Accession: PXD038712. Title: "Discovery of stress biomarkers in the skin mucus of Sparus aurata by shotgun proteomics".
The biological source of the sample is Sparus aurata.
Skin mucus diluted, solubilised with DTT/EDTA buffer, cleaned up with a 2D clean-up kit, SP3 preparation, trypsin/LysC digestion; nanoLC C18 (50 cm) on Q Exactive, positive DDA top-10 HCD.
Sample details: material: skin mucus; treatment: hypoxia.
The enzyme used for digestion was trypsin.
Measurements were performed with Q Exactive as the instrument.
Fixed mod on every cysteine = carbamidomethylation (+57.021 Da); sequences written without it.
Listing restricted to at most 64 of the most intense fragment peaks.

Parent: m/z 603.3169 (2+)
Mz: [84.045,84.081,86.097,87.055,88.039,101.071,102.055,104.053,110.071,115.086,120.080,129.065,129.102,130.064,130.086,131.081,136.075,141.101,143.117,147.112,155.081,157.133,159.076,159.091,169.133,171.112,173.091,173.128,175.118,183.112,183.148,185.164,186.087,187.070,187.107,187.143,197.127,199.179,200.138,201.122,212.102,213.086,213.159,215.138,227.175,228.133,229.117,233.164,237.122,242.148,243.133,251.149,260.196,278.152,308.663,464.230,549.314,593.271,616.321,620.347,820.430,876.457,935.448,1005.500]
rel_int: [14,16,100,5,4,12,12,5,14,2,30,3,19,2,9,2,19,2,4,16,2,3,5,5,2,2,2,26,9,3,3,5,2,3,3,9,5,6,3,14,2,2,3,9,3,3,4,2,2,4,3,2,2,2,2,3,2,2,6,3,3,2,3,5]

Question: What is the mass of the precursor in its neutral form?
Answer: 1204.619 Da [(m/z − 1.00728) × 2].

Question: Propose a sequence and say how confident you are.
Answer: TVEGIIEWMK 99%

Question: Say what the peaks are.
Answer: 84.05 = immonium E-H2O | 84.08 = immonium K-NH3 | 86.10 = immonium L/I | 102.06 = immonium E | 104.05 = immonium M | 129.10 = y1-H2O+ | 130.09 = y1-NH3+ | 143.12 = int. GI-CO | 147.11 = y1+ | 159.08 = int. EG-CO | 159.09 = immonium W | 171.11 = int. GI | 173.13 = a2+ | 183.11 = b2-H2O+ | 187.07 = int. EG | 199.18 = int. II-CO | 201.12 = b2+ | 215.14 = int. IE-CO | 227.18 = int. II | 229.12 = int. VE | 243.13 = int. IE | 278.15 = y2+ | 464.23 = y3+ | 593.27 = y4+ | 876.46 = y7+ | 1005.50 = y8+

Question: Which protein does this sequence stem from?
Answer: Protein disulfide-isomerase (LOC115582785, A0A671XCS0), residues 168 to 177.

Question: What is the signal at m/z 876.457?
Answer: m/z 876.457 represents y7+, namely the last 7 residues (GIIEWMK), charge 1+.